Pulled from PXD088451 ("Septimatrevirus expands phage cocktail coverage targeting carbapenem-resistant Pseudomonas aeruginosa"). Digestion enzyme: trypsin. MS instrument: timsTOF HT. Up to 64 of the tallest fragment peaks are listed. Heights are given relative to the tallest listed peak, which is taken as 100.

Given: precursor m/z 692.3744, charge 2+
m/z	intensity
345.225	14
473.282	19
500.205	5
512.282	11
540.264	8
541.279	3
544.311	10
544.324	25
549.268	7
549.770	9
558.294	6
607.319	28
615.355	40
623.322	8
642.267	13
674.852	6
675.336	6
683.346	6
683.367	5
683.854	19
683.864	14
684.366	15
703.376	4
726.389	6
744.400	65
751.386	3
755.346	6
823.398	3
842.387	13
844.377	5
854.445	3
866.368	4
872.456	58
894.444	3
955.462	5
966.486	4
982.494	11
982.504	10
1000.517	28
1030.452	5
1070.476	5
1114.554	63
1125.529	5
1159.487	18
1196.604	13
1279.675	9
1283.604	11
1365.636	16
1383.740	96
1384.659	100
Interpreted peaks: 345.225 is y3, 473.282 is y4, 544.324 is y5, 615.355 is y6, 744.400 is y7, 872.456 is y8, 1000.517 is y9, 1114.554 is y10, 607.319 is y11^2, 512.282 is b5, 726.389 is y7-H2O, 854.445 is y8-H2O, 982.504 is y9-H2O, 549.268 is y10-NH3^2, 1196.604 is y11-NH3, 623.322 is b6-NH3, 823.398 is b8-NH3, 683.367 is parent-H2O^2, 683.854 is parent-NH3^2, 1383.740 is parent, 500.205 is int(NQQE), 549.770 is y10-NH3^2 iso1
Top candidate: GLVNQQEAAQAVR
ID confidence: confident, 99%
Monoisotopic mass: 1382.7266 Da
Intensity explained: 63%
Backbone bonds with an ion: 9 of 12
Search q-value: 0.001
Neutral mass: 1382.734 Da